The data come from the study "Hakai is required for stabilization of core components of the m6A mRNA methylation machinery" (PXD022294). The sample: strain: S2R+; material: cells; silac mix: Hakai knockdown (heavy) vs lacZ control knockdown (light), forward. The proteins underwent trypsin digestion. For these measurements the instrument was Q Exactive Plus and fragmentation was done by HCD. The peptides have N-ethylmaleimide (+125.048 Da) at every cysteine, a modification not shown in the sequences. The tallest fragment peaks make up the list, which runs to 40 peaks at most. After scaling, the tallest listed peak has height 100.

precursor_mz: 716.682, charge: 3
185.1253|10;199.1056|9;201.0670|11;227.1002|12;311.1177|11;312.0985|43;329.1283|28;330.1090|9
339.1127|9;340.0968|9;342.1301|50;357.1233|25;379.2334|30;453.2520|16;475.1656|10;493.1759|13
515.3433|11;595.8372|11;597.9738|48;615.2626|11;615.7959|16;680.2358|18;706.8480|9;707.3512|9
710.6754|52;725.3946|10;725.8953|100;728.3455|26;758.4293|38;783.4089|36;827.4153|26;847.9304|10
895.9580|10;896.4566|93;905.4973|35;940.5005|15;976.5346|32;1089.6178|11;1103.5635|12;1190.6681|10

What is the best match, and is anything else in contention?
#1 QCPEDPYTLAFGGEK(+8.01)PPR(+10.01), very high

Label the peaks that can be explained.
185.13 is y1; 329.13 is a2; 339.11 is b2-H2O; 340.10 is b2-NH3; 342.13 is int. PED; 357.12 is b2; 379.23 is y3; 453.25 is y8^2; 515.34 is y4; 595.84 is y11^2; 597.97 is y16^3; 680.24 is b5-H2O; 710.68 is p-H2O^3; 725.90 is y13^2; 758.43 is y7; 783.41 is y14^2; 847.93 is y15^2; 896.46 is y16^2; 905.50 is y8; 976.53 is y9; 1089.62 is y10; 1190.67 is y11